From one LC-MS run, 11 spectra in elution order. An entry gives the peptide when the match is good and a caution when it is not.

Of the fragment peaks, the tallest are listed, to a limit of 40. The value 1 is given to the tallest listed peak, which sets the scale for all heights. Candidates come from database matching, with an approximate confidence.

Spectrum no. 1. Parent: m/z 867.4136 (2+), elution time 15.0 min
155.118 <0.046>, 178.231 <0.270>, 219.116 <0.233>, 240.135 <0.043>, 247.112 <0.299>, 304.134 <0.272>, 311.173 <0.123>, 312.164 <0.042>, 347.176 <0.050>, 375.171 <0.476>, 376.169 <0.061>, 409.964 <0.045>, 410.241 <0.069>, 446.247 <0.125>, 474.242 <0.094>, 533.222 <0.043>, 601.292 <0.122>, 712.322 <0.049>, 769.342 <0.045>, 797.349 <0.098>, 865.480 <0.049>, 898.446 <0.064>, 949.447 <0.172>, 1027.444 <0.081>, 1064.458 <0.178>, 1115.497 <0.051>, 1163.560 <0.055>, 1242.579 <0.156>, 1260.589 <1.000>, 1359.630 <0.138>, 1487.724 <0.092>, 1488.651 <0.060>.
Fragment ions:
601.29 y5
949.45 y8 +GYQ
1064.46 y9 +D
1260.59 y11 +PV
1359.63 y12 +V
1487.72 y14 +GA
247.11 b2 +M[+15.9949]V
304.13 b3 +G
375.17 b4 +A
474.24 b5 +V
712.32 y6-NH3
1242.58 y11-H2O
240.14 b3-CH4SO
311.17 b4-CH4SO
410.24 b5-CH4SO
1115.50 b11-H2O
219.12 a2
347.18 a4
446.25 a5
What it could be: {"M[+15.9949]VGAVPVDGYQHTESK": 0.90}
Formula: C74H116N20O26S | Calculated monoisotopic mass: 1732.8090 Da | Backbone bonds with an ion: 7 of 15 | Protein: Uncharacterized protein (I4F81_006699, A0ACC3C1X9) | Residues: 172-187

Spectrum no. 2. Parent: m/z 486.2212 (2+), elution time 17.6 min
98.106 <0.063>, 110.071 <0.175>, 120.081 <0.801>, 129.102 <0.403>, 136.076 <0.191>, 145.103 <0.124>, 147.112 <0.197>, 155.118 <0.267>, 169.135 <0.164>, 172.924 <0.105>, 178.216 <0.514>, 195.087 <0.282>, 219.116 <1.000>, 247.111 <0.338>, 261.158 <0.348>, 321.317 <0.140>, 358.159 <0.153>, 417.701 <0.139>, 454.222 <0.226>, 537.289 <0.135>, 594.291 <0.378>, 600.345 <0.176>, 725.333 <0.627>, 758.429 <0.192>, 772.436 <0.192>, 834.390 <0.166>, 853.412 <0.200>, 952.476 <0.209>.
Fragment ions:
147.11 y1 +K
261.16 y2 +N
594.29 y5 +GFE
725.33 y6 +M
247.11 b2 +M[+15.9949]V
129.10 y1-H2O
219.12 a2
454.22 precursor-CH4SO++
120.08 Imm-F
What it could be: {"M[+15.9949]VMGFENK": 0.98}
Formula: C41H66N10O13S2 | Calculated monoisotopic mass: 970.4252 Da | Backbone bonds with an ion: 4 of 7 | Protein: Uncharacterized protein (I4F81_004371, A0ACC3BVT1) | Residues: 261-268

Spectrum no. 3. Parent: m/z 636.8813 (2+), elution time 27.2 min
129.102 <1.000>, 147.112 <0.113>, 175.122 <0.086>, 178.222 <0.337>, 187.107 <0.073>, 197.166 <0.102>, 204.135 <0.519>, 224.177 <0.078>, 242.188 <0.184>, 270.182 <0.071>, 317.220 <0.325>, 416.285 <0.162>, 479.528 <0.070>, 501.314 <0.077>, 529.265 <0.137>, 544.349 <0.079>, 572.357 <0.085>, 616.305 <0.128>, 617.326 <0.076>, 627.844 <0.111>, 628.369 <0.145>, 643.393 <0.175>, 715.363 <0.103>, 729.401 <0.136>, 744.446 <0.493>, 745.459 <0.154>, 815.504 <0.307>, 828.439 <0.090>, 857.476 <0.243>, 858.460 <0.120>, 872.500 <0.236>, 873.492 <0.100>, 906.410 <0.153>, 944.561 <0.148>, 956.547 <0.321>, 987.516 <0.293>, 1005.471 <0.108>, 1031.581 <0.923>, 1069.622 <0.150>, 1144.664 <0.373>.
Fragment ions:
147.11 y1 +K
204.14 y2 +G
317.22 y3 +L
416.29 y4 +V
544.35 y5 +Q
815.50 y8 +ASL
1031.58 y10 +SE
1144.66 y11 +L
242.19 b2 +KL
857.48 b8
956.55 b9 +V
1069.62 b10 +L
129.10 y1-H2O
187.11 y2-NH3
224.18 b2-H2O
628.37 precursor-NH3++
270.18 int VLG
What it could be: {"KLSEASLQVLGK": 0.99}
Formula: C56H101N15O18 | Calculated monoisotopic mass: 1271.7449 Da | Backbone bonds with an ion: 8 of 11 | Protein: Uncharacterized protein (I4F81_011448, A0ACC3CFC2) | Residues: 429-440

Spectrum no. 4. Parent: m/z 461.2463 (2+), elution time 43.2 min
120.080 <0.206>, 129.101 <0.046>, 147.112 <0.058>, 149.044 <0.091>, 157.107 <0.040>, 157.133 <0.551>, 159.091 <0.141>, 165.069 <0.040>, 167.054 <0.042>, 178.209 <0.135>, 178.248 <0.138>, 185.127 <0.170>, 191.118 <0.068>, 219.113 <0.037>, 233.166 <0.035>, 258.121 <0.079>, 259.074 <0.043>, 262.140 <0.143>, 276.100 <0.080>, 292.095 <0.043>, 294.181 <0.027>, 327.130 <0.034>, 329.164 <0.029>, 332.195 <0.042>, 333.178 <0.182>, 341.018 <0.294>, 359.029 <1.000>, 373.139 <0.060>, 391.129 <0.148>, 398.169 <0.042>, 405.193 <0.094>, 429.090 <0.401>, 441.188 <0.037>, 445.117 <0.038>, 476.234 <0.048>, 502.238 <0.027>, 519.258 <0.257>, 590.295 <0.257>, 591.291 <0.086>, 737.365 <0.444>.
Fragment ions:
147.11 y1 +K
262.14 y2 +D
333.18 y3 +A
519.26 y4 +W
590.30 y5 +A
737.37 y6 +F
185.13 b2 +AL
332.20 b3 +F
502.24 y4-NH3
157.13 a2
191.12 int FA-CO
219.11 int FA
405.19 int FAW
120.08 Imm-F
159.09 Imm-W
What it could be: {"ALFAWADK": 0.99}
Formula: C45H64N10O11 | Calculated monoisotopic mass: 920.4756 Da | Backbone bonds with an ion: 6 of 7 | Protein: Uncharacterized protein (I4F81_004157, A0ACC3BU52) | Residues: 292-299

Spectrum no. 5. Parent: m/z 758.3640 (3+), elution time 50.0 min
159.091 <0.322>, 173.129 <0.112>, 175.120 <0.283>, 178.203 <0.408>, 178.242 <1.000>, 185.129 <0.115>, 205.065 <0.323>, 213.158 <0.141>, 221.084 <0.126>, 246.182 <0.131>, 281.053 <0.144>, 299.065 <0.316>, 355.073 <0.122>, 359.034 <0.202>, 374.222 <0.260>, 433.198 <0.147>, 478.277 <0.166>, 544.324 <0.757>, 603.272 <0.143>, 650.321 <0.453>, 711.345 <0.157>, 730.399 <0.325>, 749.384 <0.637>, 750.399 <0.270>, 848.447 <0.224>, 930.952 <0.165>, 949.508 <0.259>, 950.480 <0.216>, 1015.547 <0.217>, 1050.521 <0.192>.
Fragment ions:
246.18 y2 +VK
478.28 y4 +TM
650.32 y6 +GD
749.38 y7 +V
848.45 y8 +V
949.51 y9 +T
205.07 b2 +GM[+15.9949]
What it could be: {"GM[+15.9949]VESTAVDVSMTTVVGDTMVK": 0.85, "GMVESTAVDVSM[+15.9949]TTVVGDTMVK": 0.05}
Formula: C93H161N23O36S3 | Calculated monoisotopic mass: 2272.0637 Da | Backbone bonds with an ion: 7 of 21 | Protein: Uncharacterized protein (I4F81_009581, A0ACC3CAQ7) | Residues: 362-383

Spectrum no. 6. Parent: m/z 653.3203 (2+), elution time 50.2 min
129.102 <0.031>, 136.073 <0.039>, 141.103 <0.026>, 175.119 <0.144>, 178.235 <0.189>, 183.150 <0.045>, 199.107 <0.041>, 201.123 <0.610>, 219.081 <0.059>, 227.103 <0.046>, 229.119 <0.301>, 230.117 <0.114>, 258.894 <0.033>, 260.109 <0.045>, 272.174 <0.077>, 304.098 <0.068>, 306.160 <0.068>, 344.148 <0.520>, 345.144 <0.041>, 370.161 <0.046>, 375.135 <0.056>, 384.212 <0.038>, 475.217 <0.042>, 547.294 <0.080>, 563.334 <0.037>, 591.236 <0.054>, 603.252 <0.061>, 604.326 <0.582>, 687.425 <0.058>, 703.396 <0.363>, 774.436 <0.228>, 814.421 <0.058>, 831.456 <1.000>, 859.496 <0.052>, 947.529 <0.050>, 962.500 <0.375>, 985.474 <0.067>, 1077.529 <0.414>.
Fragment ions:
175.12 y1 +R
306.16 y2 +M
547.29 y4 +QL
604.33 y5 +G
703.40 y6 +V
774.44 y7 +A
831.46 y8 +G
962.50 y9 +M
1077.53 y10 +D
229.12 b2 +DL
344.15 b3 +D
603.25 b6 +MGA
814.42 y8-NH3
201.12 a2
260.11 int MGA
304.10 int DMG
375.14 int DMGA
What it could be: {"DLDMGAVGQLMR": 0.99}
Formula: C53H92N16O18S2 | Calculated monoisotopic mass: 1304.6217 Da | Backbone bonds with an ion: 9 of 11 | Protein: Uncharacterized protein (I4F81_005190, A0ACC3BXJ3) | Residues: 233-244

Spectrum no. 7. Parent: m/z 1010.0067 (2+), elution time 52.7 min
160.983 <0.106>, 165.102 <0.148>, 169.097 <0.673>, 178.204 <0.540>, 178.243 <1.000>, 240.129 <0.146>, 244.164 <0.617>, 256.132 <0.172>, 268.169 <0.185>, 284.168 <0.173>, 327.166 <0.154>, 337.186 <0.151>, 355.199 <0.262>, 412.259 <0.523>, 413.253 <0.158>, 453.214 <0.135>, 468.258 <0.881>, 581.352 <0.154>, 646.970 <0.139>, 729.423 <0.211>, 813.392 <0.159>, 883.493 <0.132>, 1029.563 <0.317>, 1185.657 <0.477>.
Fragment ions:
284.17 y2 +HK
468.26 y4 +PS
1029.56 y9
1185.66 y11 +GV
What it could be: {"FQENDSIGVGMLFLPSHK": 0.60}

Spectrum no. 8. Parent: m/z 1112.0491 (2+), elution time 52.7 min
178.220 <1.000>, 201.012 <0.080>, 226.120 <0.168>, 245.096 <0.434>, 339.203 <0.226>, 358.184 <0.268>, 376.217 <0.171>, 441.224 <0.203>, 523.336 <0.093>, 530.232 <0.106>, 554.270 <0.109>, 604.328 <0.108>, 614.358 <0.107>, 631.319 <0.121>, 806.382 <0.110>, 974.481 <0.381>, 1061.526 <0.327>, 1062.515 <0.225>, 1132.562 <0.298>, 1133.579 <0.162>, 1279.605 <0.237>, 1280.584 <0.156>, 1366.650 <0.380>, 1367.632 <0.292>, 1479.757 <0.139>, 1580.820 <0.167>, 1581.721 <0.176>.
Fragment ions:
376.22 y4
604.33 y6 +LD
806.38 y8 +SD
974.48 y10 +PA
1061.53 y11 +S
1132.56 y12 +A
1279.61 y13 +F
1366.65 y14 +S
1479.76 y15 +L
530.23 b5
631.32 y13-H2O++
What it could be: {"DVAPM[+15.9949]ITLSFASPASDLDGTAK": 0.90}
Formula: C96H155N23O35S | Calculated monoisotopic mass: 2222.0777 Da | Backbone bonds with an ion: 10 of 21 | Protein: Uncharacterized protein (I4F81_006292, A0ACC3C0W0) | Residues: 62-83

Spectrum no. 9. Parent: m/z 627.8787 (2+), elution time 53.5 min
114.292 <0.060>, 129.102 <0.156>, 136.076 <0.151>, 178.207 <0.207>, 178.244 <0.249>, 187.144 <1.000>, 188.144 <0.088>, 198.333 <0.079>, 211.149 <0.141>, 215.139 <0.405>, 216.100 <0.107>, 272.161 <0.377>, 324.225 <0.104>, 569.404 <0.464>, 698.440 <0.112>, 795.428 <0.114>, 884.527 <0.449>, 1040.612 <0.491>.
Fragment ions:
569.40 y5
698.44 y6 +E
884.53 y7 +W
1040.61 y9 +GV
215.14 b2 +TL
272.16 b3 +G
129.10 y1-H2O
187.14 a2
What it could be: {"TLGVWEPLIVK": 0.99}
Formula: C61H99N13O15 | Calculated monoisotopic mass: 1253.7384 Da | Backbone bonds with an ion: 5 of 10 | Protein: Uncharacterized protein (I4F81_004965, A0ACC3BXH9) | Residues: 450-460

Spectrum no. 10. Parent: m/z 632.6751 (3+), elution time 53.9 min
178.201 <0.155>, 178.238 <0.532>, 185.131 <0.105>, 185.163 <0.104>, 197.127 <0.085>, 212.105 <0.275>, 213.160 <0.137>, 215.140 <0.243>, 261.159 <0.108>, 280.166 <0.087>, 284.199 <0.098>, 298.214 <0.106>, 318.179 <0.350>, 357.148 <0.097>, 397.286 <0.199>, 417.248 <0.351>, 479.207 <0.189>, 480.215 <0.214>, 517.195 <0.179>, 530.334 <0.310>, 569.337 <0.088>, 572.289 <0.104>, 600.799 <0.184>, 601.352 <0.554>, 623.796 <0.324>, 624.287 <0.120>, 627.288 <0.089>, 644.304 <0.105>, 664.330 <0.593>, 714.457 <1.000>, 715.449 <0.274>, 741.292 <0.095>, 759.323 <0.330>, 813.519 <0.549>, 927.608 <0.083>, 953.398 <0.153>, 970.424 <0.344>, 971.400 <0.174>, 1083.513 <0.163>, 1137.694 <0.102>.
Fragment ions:
261.16 y2 +NK
318.18 y3 +G
417.25 y4 +V
530.33 y5 +L
714.46 y7 +IA
813.52 y8 +V
1137.69 y11 +PNI
644.30 b6
759.32 b7 +D
970.42 b9 +PN
1083.51 b10 +I
953.40 b9-NH3
215.14 a2
185.13 int IA
212.11 int PN
213.16 int IV
284.20 int VIA
298.21 int IAL
397.29 int IVIA
What it could be: {"ELTDNADPNIVIALVGNK": 0.90}
Formula: C82H138N22O29 | Calculated monoisotopic mass: 1895.0000 Da | Backbone bonds with an ion: 9 of 17 | Protein: Uncharacterized protein (I4F81_011293, A0ACC3CFD5) | Residues: 108-125

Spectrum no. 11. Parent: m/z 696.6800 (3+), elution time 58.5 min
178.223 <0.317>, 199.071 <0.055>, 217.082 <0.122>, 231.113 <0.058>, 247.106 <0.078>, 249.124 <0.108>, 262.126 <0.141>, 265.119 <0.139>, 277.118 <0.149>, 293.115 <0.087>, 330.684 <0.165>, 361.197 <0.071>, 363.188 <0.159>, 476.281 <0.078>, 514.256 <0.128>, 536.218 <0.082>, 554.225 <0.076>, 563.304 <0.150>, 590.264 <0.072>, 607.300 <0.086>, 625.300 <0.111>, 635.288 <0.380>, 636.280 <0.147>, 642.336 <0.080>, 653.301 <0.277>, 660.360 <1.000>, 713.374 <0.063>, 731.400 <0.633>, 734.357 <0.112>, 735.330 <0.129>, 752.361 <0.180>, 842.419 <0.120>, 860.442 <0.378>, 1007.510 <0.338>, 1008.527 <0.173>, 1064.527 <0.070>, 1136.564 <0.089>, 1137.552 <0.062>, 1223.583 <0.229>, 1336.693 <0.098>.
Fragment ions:
363.19 y3 +TDK
476.28 y4 +L
563.30 y5 +S
660.36 y6 +P
330.68 y6++
731.40 y7 +A
860.44 y8 +E
1007.51 y9 +F
1136.56 y10 +E
1223.58 y11 +S
1336.69 y12 +I
293.12 b2 +EY
554.23 b4 +FN
653.30 b5 +V
752.36 b6 +V
642.34 y6-H2O
713.37 y7-H2O
842.42 y8-H2O
536.22 b4-H2O
635.29 b5-H2O
636.28 b5-NH3
734.36 b6-H2O
735.33 b6-NH3
265.12 a2
625.30 a5
199.07 int SE-H2O
217.08 int SE
249.12 int EF-CO
277.12 int EF
514.26 int PSLTD
What it could be: {"EYFNVVISEFEAPSLTDK": 0.99}
Formula: C96H142N20O32 | Calculated monoisotopic mass: 2087.0099 Da | Backbone bonds with an ion: 13 of 17

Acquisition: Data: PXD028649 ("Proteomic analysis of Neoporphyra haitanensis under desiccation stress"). The sample was sourced from Pyropia haitanensis. Sample conditions: material: thalli; treatment: hydrated (control). Digest: trypsin. Instrument used: Orbitrap Fusion Lumos. Fragmentation used: HCD.